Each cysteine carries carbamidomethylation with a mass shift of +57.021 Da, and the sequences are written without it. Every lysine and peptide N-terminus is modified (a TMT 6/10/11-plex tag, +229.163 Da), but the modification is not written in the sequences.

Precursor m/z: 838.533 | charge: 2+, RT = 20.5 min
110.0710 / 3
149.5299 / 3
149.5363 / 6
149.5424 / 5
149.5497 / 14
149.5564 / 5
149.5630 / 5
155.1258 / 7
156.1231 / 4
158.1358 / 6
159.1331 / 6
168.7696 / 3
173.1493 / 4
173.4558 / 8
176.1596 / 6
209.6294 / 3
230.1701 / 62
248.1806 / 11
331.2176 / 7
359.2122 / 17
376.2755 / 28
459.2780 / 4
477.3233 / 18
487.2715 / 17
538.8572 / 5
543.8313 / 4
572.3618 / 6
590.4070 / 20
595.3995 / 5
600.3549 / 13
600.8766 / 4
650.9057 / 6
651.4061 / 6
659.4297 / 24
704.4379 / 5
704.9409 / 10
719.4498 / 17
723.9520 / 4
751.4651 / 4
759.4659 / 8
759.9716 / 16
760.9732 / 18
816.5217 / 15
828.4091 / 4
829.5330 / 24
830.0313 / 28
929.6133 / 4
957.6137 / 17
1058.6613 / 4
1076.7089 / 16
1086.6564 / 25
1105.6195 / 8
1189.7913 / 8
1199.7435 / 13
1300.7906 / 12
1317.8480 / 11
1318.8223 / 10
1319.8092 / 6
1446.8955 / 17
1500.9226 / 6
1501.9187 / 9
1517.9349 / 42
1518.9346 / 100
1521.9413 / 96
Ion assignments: 230.1701 (whole tag), 331.2176 (a1), 359.2122 (b1), 376.2755 (y1), 459.2780 (a2), 477.3233 (y2), 487.2715 (b2), 538.8572 (y5^2), 543.8313 (b5^2), 572.3618 (a3), 590.4070 (y3), 595.3995 (y6^2), 600.3549 (b3), 659.4297 (y7^2), 719.4498 (y4), 829.5330 (p-H2O^2), 830.0313 (p-H2O^2+i), 929.6133 (a4), 957.6137 (b4), 1058.6613 (a5), 1076.7089 (y5), 1086.6564 (b5), 1189.7913 (y6), 1199.7435 (b6), 1300.7906 (b7), 1317.8480 (y7)
Best match: EQLKELTK - confident
PTMs: only the fixed ones; Elemental formula: C67[13C]12H137N14[15N]3O21; Theoretical neutral mass: 1675.0489 Da; Explained intensity: 45%; Source protein: 26S proteasome regulatory subunit 10B (PSMC6, P62333); Residues: 31-38; Measured neutral mass: 1675.051 Da; Residues whose order the peaks leave open: none

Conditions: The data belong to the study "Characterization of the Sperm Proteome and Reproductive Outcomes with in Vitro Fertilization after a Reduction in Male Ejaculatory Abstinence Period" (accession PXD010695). The material is from Homo sapiens. The sample: material: sperm from semen; clinical group: normal. The proteins underwent trypsin digestion. The instrument was Orbitrap Fusion, and the fragmentation method was HCD.